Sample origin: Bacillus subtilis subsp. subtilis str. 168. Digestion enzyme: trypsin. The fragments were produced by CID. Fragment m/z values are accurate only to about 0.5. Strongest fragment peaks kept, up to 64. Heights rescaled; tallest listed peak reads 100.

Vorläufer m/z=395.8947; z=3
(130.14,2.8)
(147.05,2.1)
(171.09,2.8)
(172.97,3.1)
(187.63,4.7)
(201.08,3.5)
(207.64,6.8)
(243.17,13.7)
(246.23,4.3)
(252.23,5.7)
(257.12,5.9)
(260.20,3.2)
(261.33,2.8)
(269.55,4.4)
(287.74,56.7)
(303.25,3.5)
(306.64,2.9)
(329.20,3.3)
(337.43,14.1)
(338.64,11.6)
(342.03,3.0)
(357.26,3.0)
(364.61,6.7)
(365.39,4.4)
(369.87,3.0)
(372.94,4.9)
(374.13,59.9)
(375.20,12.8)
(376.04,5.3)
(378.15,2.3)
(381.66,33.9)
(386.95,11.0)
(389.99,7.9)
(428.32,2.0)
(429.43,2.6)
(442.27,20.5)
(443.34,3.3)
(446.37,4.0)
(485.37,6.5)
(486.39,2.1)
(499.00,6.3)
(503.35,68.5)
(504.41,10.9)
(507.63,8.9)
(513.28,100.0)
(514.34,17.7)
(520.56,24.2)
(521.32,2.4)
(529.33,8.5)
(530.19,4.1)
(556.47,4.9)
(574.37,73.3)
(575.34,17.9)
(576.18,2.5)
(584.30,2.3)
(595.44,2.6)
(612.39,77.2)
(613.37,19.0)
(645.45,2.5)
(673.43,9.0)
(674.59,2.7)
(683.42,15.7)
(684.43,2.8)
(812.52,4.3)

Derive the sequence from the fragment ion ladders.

Precursor m/z 395.8947 at 3+ works out to 1184.662 Da neutral mass.

y series | from C-terminus | start H2O + H+ (19.018):
y1 147.05: +128.03 = K/Q
y2 303.25: +156.20 = R
y3 374.13: +70.88 = A
y4 503.35: +129.22 = E
y5 574.37: +71.02 = A
y6 673.43: +99.06 = V
Final y -> MH+: 512.24 = residues left unassigned

From the N-terminus, the b series, with one proton (1.007) as its origin:
b 329.20: +328.19 = residues left unassigned
b 513.28: +184.08 = a gap that could be A + L/I, or P + S
b 612.39: +99.11 = V
b 683.42: +71.03 = A
b 812.52: +129.10 = E
Remaining mass between the last b ion and MH+ - H2O: 355.14 = residues left unassigned

That gives [328.19 Da][184.08 Da]VAEAR(K/Q); these steps do not settle the rest.

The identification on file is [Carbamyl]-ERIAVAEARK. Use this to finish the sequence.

Gap 328.19 -> [Carbamyl]-ER (328.150)
Gap 184.08 -> IA (184.121)
Whole peptide: calculated 1184.663 Da, measured 1184.662.

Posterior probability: 90%
Ion assignments: 130.14: y1-NH3 | 147.05: y1 | 287.74: y5^2+ | 303.25: y2 | 329.20: b2 | 337.43: y6^2+ | 357.26: y3-NH3 | 372.94: y7^2+ | 374.13: y3 | 375.20: y3 isotope | 429.43: y8^2+ | 442.27: b3 or b8^2+ | 503.35: y4 | 504.41: y4 isotope | 507.63: y9^2+ | 513.28: b4 | 514.34: b4 isotope | 520.56: b9^2+ | 574.37: y5 | 575.34: y5 isotope | 612.39: b5 | 613.37: b5 isotope | 673.43: y6 | 674.59: y6 isotope | 683.42: b6 | 684.43: b6 isotope | 812.52: b7